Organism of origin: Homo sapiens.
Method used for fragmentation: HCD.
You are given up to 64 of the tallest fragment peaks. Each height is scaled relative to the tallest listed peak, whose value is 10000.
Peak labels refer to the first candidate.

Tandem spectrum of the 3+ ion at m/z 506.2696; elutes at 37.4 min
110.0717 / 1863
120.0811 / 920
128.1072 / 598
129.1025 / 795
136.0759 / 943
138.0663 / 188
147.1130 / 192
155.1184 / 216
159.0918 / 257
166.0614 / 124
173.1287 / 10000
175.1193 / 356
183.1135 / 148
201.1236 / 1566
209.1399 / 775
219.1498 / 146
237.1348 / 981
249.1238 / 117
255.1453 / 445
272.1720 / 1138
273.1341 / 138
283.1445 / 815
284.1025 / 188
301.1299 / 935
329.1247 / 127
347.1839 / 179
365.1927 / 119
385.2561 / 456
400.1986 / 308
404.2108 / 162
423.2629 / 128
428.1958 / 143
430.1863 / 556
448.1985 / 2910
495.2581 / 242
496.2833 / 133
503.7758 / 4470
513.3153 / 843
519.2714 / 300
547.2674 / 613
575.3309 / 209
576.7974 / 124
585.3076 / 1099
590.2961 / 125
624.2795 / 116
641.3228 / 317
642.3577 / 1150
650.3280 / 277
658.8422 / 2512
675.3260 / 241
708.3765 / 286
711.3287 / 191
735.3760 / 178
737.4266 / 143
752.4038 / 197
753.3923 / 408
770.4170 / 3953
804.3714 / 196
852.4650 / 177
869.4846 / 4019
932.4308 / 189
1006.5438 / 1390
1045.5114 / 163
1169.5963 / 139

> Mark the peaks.
110.0717 H immonium
120.0811 F immonium
136.0759 Y immonium
173.1287 a2
175.1193 y1
183.1135 b2-18
201.1236 b2
209.1399 HV-28 internal
237.1348 HV internal
255.1453 y2-17
272.1720 y2
273.1341 YH-28 internal
301.1299 YH internal
365.1927 b6-18(2+)
385.2561 y3
400.1986 YHV internal
448.1985 FYH internal
495.2581 y8-17(2+)
496.2833 y4-17
503.7758 y8(2+)
513.3153 y4
547.2674 VFYH internal
576.7974 y9-17(2+)
585.3076 y9(2+)
642.3577 y5
650.3280 y10-17(2+)
658.8422 y10(2+)
708.3765 y11(2+)
752.4038 y6-18
753.3923 y6-17
770.4170 y6
852.4650 y7-17
869.4846 y7
1006.5438 y8

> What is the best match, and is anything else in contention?
TVFYHVQEQLPR, probability 0.99

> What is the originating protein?
2-hydroxyacyl-CoA lyase 1 (HACL1, Q9UJ83), residues 379 to 390.

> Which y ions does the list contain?
y1, y2, y3, y4, y5, y6, y7, y8, y9, y10 and y11.

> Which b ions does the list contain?
b2.